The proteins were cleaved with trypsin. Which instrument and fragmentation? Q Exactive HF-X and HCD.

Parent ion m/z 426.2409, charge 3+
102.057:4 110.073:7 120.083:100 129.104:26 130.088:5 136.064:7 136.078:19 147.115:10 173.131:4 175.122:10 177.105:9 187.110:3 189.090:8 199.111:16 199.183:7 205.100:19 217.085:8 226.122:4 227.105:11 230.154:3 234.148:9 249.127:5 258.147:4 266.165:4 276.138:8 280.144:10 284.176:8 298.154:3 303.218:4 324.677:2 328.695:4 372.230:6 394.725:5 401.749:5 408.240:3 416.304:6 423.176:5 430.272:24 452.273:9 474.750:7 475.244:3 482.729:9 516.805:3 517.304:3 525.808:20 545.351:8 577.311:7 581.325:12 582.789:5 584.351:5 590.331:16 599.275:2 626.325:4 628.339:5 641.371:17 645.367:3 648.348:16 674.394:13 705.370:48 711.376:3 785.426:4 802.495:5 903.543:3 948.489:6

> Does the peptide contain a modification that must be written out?
None to report.

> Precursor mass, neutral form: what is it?
1275.701 Da, where the mass equals 3 times (m/z − 1.00728).

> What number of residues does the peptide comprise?
It contains 10 residues.

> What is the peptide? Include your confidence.
PEFTKEEIKR - 99%

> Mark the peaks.
  102.057 immonium E
  120.083 immonium F
  175.122 y_1
  199.111 a_2
  227.105 b_2
  303.218 y_2
  328.695 y_5-H2O²⁺
  401.749 y_6²⁺
  416.304 y_3
  452.273 y_7²⁺
  516.805 y_8-H2O²⁺
  525.808 y_8²⁺
  545.351 y_4
  581.325 y_9-H2O²⁺
  590.331 y_9²⁺
  674.394 y_5
  802.495 y_6
  903.543 y_7
Probably mixed in: FGAM[Oxidation]PVSK, charge 2, m/z 426.72; its peaks: y_1 147.115, b_2 205.100, y_2 234.148, b_3 276.138, b_4 423.176, y_4 430.272, y_5 577.311, y_6 648.348, y_7 705.370